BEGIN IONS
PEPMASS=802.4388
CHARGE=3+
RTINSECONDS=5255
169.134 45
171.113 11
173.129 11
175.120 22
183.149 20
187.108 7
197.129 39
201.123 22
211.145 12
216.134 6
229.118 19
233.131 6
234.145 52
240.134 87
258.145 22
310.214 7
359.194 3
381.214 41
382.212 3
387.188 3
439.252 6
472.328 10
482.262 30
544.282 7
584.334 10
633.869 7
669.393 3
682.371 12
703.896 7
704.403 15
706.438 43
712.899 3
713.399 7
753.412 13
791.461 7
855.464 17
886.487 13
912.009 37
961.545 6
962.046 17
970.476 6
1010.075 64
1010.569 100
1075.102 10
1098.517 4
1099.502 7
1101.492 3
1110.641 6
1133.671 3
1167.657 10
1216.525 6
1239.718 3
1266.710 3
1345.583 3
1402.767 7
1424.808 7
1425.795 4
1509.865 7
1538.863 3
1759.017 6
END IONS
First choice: ASVEPVLEQYRPAIVASLTFSK, 99%
PTMs: none
Elemental formula: C110H177N27O33
Theoretical neutral mass: 2404.3002 Da
Mass error: -2.3 ppm
Share of listed intensity explained: 68%
Bonds covered: 11 of 21
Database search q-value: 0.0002
Order not fixed by the main ion series: A1-V3, E8-R11, P12-V15, S17-L18, S21-K22
What each peak is: 234.145 is y2 | 381.214 is y3 | 482.262 is y4 | 682.371 is y6 | 753.412 is y7 | 1133.671 is y11 | 855.464 is y15^2+ | 912.009 is y16^2+ | 961.545 is y17^2+ | 1010.075 is y18^2+ | 258.145 is b3 | 387.188 is b4 | 216.134 is y2-H2O | 240.134 is b3-H2O | 359.194 is a4 | 169.134 is int. PV-CO | 171.113 is int. VA | 173.129 is int. SL-CO | 187.108 is int. SV | 197.129 is int. PV | 201.123 is int. SL | 229.118 is int. VE | 310.214 is int. PVL | 1010.569 is y18^2+ iso1

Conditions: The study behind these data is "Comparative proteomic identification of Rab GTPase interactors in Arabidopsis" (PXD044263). Sampled organism(s): Arabidopsis thaliana. Sample conditions: strain: Col-0; material: roots; treatment: naphthyl acetic acid; dose: 5 µM; time: 3 days after treatment (17 days growth); medium: 0.3x Murashige and Skoog, 1% sucrose, liquid; extract: anti-GFP co-immunoprecipitation of crosslinked microsomes. Enzymatic digestion was performed using trypsin. The spectra were recorded on Q Exactive.